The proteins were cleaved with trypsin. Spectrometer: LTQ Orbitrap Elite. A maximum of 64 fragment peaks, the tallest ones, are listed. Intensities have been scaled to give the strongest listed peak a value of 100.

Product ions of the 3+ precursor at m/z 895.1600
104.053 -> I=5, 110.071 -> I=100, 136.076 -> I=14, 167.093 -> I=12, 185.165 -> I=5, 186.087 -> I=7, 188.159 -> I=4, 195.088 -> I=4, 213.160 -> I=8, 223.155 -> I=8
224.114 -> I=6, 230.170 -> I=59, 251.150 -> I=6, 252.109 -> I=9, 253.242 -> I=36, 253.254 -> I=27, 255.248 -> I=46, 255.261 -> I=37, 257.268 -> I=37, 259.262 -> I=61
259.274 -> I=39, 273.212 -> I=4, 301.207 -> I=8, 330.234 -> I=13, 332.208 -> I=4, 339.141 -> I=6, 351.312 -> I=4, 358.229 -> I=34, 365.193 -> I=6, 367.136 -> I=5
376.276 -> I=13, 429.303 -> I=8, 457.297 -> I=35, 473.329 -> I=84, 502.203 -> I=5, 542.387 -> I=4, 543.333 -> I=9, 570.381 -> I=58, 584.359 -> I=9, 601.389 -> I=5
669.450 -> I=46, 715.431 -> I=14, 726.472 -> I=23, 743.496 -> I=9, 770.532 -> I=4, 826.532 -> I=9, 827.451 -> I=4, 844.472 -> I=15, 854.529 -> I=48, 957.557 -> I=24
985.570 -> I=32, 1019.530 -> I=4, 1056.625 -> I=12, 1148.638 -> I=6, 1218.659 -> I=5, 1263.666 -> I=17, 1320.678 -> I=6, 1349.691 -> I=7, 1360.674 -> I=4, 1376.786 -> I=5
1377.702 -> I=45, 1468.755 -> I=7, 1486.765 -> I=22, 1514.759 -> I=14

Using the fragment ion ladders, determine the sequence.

Since the precursor at m/z 895.1600 has charge 3+, its neutral mass is 2682.458 Da.

y series, C-terminal residue first, counted from water plus a proton (19.018):
y1 376.276: +357.258 = K(+229.16)
y2 473.329: +97.053 = P
y3 601.389: +128.060 = Q
y4 715.431: +114.042 = N
y5 844.472: +129.041 = E
y6 957.557: +113.085 = L/I
y7 1056.625: +99.068 = V
Last y -> MH+ (whole peptide): 1626.84 = a gap of unknown composition

b series, read from the N-terminus, beginning at a proton (1.007):
b1 358.229: +357.222 = Q with the terminal +229.16
b2 457.297: +99.068 = V
b3 570.381: +113.084 = L/I
b4 669.450: +99.069 = V
b5 726.472: +57.022 = G
b6 854.529: +128.057 = Q
b7 985.570: +131.041 = M
b8 1148.638: +163.068 = Y
b9 1263.666: +115.028 = D
b10 1320.678: +57.012 = G
b11 1377.702: +57.024 = G
b12 1514.759: +137.057 = H

Between the cleavages of b 1514.759 and y 1056.625, by the precursor mass: 113.09 = L/I

Match: [+229.1629]-QVLVGQMYDGGHLVIENQPK[+229.1629], calculated mass 2682.457 Da. Note that the steps do not separate L from I.

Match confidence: 99%
Assigned peaks: 104.053 (M immonium) | 110.071 (H immonium) | 136.076 (Y immonium) | 167.093 (internal GH-CO) | 185.165 (internal VL-CO) | 186.087 (internal GQ) | 195.088 (internal GH) | 213.160 (internal VL) | 223.155 (internal HL-CO) | 230.170 (intact tag) | 251.150 (internal HL) | 252.109 (internal GGH) | 330.234 (a1) | 358.229 (b1) | 365.193 (internal GGHL) | 367.136 (internal DGGH) | 376.276 (y1) | 429.303 (a2) | 457.297 (b2) | 473.329 (y2) | 542.387 (a3) | 570.381 (b3) | 584.359 (y3-NH3) | 601.389 (y3) | 669.450 (b4) | 715.431 (y4) | 726.472 (b5) | 826.532 (a6) | 827.451 (y5-NH3) | 844.472 (y5) | 854.529 (b6) | 957.557 (y6) | 985.570 (b7) | 1056.625 (y7) | 1148.638 (b8) | 1263.666 (b9) | 1320.678 (b10) | 1360.674 (b11-NH3) | 1377.702 (b11) | 1486.765 (a12) | 1514.759 (b12)